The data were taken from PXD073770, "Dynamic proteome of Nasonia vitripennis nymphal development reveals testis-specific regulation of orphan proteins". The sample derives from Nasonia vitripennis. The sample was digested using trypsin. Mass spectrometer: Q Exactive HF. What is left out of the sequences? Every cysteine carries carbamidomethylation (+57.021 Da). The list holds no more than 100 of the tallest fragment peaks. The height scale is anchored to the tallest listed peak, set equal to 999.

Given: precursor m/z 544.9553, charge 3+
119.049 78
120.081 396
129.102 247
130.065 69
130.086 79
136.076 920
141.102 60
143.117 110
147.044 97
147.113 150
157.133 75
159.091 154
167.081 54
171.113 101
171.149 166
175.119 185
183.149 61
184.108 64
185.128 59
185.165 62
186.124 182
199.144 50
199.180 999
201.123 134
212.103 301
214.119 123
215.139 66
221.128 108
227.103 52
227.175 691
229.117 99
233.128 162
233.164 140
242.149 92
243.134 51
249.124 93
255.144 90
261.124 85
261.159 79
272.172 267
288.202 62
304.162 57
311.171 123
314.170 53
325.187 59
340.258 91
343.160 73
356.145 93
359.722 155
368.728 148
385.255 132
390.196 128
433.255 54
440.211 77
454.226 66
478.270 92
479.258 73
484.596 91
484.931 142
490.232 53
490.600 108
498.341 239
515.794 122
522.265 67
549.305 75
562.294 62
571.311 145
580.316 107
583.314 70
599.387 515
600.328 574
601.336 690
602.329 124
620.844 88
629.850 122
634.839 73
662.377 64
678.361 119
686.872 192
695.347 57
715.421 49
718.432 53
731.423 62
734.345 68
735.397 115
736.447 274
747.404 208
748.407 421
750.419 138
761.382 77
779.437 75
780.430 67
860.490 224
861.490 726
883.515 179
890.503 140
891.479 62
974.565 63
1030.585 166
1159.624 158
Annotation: 175.12 is y1; 272.17 is y2; 385.26 is y3; 498.34 is y4; 599.39 is y5; 736.45 is y6; 368.73 is y6^2+; 883.52 is y7; 1030.59 is y8; 515.79 is y8^2+; 1159.62 is y9; 580.32 is y9^2+; 629.85 is y10^2+; 686.87 is y11^2+; 735.40 is y12^2+; 490.60 is y12^3+; 261.12 is b2; 255.14 is y2-NH3; 718.43 is y6-H2O; 359.72 is y6-H2O^2+; 433.26 is y7-H2O^2+; 571.31 is y9-H2O^2+; 620.84 is y10-H2O^2+; 678.36 is y11-NH3^2+; 233.13 is a2; 311.17 is int PNV; 343.16 is int NVE; 440.21 is int PNVE; 490.23 is int NVEF; 734.35 is int PNVEFF; 120.08 is immonium F; 136.08 is immonium Y
Shortlist:
1. YPNVEFFHTLIPR, firm
Theoretical neutral mass: 1631.8460 Da; Mass error: -1.2 ppm; Cleavages seen: 12 of 12; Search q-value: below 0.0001; Protein: Glucose-methanol-choline oxidoreductase N-terminal domain-containing protein (A0A7M7IUA2); Residues whose order the peaks leave open: none
Likely also present: LILFPLNEK/2 at m/z 543.83, with 147.11 is y1; 227.18 is b2; 340.26 is b3; 390.20 is y3; 747.40 is y6; 860.49 is y7